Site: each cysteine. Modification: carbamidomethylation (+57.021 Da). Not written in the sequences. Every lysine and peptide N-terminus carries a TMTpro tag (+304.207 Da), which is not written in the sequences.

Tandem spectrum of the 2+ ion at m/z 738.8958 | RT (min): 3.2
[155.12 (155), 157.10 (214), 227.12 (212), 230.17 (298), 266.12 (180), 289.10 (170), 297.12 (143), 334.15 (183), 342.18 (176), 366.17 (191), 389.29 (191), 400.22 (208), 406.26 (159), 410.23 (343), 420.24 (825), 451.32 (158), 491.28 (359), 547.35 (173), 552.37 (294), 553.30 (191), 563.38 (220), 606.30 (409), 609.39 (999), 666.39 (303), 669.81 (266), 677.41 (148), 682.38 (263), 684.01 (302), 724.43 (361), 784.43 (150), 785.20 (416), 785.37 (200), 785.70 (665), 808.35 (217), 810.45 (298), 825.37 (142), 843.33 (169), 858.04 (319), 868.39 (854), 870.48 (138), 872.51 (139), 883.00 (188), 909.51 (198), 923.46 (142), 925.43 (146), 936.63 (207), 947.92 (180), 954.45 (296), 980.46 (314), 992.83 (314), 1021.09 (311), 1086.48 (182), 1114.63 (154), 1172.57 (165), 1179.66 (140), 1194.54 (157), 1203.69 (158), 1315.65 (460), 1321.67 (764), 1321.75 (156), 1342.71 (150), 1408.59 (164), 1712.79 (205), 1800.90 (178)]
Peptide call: DADFN[Deamidated]GTK
Probability correct: 0.99
Molecular formula: C52[13C]14H103N11[15N]4O22 | Matched intensity: 24% | Bond coverage: 6 of 7 | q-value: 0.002 | Species: Homo sapiens | Measured neutral mass: 1475.777 Da
Annotation: 420.24 = b(1); 451.32 = y(1); 491.28 = b(2); 552.37 = y(2); 606.30 = b(3); 609.39 = y(3); 868.39 = b(5); 925.43 = b(6)

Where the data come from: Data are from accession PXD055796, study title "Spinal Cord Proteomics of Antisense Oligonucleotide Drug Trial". The origin of the sample is Homo sapiens. Experimental condition: run type: fraction series; material: spinal cord tissue; extract: high-pH reversed-phase peptide fraction; fraction: 49. Digestion enzyme: trypsin. Instrument: Orbitrap Astral; fragmentation: HCD.